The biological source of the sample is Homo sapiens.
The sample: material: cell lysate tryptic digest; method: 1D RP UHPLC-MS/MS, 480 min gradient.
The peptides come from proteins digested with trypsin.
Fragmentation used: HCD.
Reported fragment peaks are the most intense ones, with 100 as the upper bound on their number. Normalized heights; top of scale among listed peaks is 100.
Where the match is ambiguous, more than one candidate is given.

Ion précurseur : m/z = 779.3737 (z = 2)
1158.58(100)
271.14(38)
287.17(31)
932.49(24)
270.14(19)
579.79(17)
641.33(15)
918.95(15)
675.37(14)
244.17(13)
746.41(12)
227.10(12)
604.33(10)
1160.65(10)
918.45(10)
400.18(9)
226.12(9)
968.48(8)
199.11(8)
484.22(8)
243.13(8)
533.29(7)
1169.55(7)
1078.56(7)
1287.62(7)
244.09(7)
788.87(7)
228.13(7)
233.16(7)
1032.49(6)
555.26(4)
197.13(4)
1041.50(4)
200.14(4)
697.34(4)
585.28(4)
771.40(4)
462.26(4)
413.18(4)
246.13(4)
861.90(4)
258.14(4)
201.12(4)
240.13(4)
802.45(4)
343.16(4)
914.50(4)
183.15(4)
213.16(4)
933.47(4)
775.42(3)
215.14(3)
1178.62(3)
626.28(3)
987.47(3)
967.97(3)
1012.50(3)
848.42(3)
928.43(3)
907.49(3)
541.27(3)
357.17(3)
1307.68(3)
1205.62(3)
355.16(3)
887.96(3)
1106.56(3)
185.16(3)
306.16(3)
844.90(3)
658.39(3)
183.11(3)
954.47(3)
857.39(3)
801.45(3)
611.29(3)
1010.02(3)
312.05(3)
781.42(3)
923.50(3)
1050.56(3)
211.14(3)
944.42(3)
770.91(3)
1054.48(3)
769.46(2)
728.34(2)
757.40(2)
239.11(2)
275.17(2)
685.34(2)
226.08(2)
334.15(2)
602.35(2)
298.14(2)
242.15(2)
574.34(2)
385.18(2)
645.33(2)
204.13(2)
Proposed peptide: [Carbamyl]-NLEPEWAAAASEVK
Probability: 90%
Elemental formula: C68H104N18O24
Explained intensity: 39%
Bond coverage: 8 of 13
Taxon: Homo sapiens
Explained peaks:
* 271.14 = b2
* 400.18 = b3
* 413.18 = internal PEW
* 462.26 = y4
* 484.22 = internal PEWA
* 533.29 = y5
* 555.26 = internal PEWAA
* 579.79 = y11^2
* 604.33 = y6
* 626.28 = b5
* 675.37 = y7
* 746.41 = y8
* 932.49 = y9
* 1158.58 = y11
* 1287.62 = y12